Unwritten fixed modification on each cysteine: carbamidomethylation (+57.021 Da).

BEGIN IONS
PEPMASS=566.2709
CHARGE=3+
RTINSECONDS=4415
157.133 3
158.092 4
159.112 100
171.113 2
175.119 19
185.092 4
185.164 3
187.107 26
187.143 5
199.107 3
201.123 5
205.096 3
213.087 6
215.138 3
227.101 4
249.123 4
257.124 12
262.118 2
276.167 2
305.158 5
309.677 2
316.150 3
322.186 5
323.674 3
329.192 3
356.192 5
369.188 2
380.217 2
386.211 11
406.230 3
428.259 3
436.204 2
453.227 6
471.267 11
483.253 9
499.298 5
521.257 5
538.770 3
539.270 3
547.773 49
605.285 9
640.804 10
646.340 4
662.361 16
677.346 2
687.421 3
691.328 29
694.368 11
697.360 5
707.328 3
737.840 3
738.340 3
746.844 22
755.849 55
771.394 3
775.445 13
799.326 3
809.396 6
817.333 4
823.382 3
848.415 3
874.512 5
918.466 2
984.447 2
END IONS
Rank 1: SVETADERDQLMFR
Certainty: 99%
Protein: Multidrug resistance protein MdtA-like barrel-sandwich hybrid domain-containing protein (SPO0111, Q5LWQ4) | Taxon: Ruegeria pomeroyi | Measured neutral mass: 1695.791 Da
Assignments: 159.112 = a2; 755.849 = y12++; 547.773 = y8++; 691.328 = y11++; 187.107 = b2; 746.844 = y12-H2O++; 175.119 = y1; 694.368 = y5; 640.804 = y10++; 605.285 = y9++; 483.253 = y7++; 453.227 = y3; 809.396 = y6; 305.158 = y2-NH3; 322.186 = y2; 158.092 = y1-NH3; 539.270 = y8-H2O++ 13C; 538.770 = y8-H2O++; 316.150 = b3; 677.346 = y5-NH3; 436.204 = y3-NH3

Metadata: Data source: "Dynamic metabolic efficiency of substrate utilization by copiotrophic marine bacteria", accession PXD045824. The study's record names Alteromonas macleodii and Ruegeria pomeroyi DSS-3. The sample: strain: DSS-3; material: cells; medium: acetate. For digestion, trypsin was used. Acquired on Orbitrap Fusion.